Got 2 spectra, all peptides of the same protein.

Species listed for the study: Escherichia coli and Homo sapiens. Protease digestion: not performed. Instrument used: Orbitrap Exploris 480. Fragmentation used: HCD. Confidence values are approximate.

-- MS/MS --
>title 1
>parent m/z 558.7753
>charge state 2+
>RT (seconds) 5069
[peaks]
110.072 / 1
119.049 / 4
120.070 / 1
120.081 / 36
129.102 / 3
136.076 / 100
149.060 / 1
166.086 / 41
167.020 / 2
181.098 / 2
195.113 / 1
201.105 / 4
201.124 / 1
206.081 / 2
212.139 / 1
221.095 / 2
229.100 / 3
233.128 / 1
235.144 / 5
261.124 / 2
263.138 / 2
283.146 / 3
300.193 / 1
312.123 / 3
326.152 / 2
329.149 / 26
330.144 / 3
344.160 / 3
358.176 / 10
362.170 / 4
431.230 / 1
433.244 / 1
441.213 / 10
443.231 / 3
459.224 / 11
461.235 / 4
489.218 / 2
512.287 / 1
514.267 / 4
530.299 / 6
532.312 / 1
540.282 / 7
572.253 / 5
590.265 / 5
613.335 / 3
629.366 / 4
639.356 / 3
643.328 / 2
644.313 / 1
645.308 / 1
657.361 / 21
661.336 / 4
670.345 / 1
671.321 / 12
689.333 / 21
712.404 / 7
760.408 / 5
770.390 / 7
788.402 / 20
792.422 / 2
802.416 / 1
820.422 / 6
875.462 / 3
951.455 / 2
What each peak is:
y1: 166.086
y2: 329.149
b2: 229.100
b3: 326.152
b4: 489.218
b5: 590.265
b6: 689.333
b7: 788.402
b5-H2O: 572.253
b6-H2O: 671.321
b7-H2O: 770.390
a2: 201.105
a6: 661.336
a7: 760.408
internal PP: 195.113
internal TV: 201.124
internal PY-CO: 233.128
internal VY-CO: 235.144
internal PY: 261.124
internal VY: 263.138
internal TVV: 300.193
internal PYT-H2O: 344.160
internal PPY: 358.176
internal PYT: 362.170
internal PPYT: 459.224
internal PPYTVV: 657.361
imm. F: 120.081
imm. Y: 136.076
First choice: MPPYTVVYF - 99%

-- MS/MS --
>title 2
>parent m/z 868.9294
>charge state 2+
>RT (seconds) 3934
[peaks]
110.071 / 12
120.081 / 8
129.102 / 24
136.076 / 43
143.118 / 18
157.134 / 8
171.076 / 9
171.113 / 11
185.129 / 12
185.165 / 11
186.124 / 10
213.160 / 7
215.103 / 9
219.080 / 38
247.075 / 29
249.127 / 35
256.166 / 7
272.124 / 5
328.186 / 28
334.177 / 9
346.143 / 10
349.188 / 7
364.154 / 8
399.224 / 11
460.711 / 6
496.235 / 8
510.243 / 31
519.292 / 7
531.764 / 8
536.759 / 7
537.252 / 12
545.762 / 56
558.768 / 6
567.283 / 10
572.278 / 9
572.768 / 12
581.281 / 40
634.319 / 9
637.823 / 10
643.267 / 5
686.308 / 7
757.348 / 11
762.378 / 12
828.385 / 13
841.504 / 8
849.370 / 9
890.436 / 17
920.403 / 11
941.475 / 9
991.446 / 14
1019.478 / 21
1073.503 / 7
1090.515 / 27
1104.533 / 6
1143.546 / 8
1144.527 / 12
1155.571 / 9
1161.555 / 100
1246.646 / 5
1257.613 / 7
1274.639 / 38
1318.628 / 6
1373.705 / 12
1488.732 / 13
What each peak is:
y2: 249.127
y3: 364.154
b2: 171.113
b3: 334.177
b5: 519.292
b6: 634.319
b7: 762.378
b8: 890.436
b9: 1019.478
b9++: 510.243
b10: 1090.515
b10++: 545.762
b11: 1161.555
b11++: 581.281
b12: 1274.639
b12++: 637.823
b13: 1373.705
b14: 1488.732
y3-H2O: 346.143
b10-H2O++: 536.759
b10-NH3++: 537.252
b11-H2O: 1143.546
b11-NH3: 1144.527
b11-H2O++: 572.278
b11-NH3++: 572.768
b12-NH3: 1257.613
a2: 143.118
a12: 1246.646
internal AL-CO: 157.134
internal AL: 185.129
internal LV-CO: 185.165
internal GK: 186.124
internal LV: 213.160
internal VD: 215.103
internal DM-CO: 219.080
internal DM: 247.075
internal AAL: 256.166
internal EAA: 272.124
internal LVD: 328.186
internal YGK: 349.188
internal ALVD: 399.224
imm. Y: 136.076
First choice: GLYGKDQQEAALVDMV - 99%

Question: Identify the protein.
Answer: Glutathione S-transferase P (GSTP1, P09211, Homo sapiens).

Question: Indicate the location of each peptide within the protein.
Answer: MPPYTVVYF (1-9), GLYGKDQQEAALVDMV (78-93).

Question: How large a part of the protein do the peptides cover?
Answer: 25/210 residues (12%).